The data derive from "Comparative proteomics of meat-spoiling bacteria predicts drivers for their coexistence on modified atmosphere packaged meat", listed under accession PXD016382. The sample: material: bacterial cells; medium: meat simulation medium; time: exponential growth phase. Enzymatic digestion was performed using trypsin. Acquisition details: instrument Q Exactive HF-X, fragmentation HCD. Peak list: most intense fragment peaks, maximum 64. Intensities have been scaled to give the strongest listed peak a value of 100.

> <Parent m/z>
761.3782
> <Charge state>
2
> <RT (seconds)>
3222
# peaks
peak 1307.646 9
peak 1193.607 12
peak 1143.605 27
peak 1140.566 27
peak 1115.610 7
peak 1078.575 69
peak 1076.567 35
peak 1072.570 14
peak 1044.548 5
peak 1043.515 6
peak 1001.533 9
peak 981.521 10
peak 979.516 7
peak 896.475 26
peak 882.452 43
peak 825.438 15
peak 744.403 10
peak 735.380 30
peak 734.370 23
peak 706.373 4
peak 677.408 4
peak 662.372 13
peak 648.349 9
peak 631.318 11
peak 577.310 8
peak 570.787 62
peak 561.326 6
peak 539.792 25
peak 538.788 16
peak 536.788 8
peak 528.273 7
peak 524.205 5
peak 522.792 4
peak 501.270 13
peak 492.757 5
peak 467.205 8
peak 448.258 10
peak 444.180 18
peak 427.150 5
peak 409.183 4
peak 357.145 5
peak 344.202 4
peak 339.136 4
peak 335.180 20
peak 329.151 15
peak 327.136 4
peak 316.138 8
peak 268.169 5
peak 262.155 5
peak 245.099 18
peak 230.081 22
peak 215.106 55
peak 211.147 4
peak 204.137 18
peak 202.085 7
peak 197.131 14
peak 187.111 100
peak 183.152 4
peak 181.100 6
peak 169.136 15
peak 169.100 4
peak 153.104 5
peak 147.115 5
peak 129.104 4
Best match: DVNDPVFSAEIMGK
Probability: 99%
PTMs: none | Molecular formula: C66H104N16O23S | Calculated monoisotopic mass: 1520.7181 Da | Explained intensity: 55% | Bonds covered: 11 of 13 | Precursor neutral mass: 1520.742 Da
Marked peaks: 147.115 (y1); 204.137 (y2); 335.180 (y3); 577.310 (y5); 648.349 (y6); 735.380 (y7); 882.452 (y8); 981.521 (y9); 1078.575 (y10); 539.792 (y10 2+); 1193.607 (y11); 1307.646 (y12); 215.106 (b2); 329.151 (b3); 444.180 (b4); 129.104 (y1-H2O); 631.318 (y6-NH3); 427.150 (b4-NH3); 524.205 (b5-NH3); 187.111 (a2); 169.136 (internal PV-CO); 197.131 (internal PV); 202.085 (internal ND-CO); 230.081 (internal ND); 327.136 (internal NDP); 344.202 (internal PVF)
Another precursor seems to contribute: ANSGHPGLPLGAAPM(ox)AYTLWSR [z=3] - 262.155 (y2); 467.205 (b5); 561.326 (y4); 662.372 (y5); 734.370 (b8); 825.438 (y6); 896.475 (y7); 1001.533 (b11); 1043.515 (y8); 1072.570 (b12); 1140.566 (y9); 1143.605 (b13)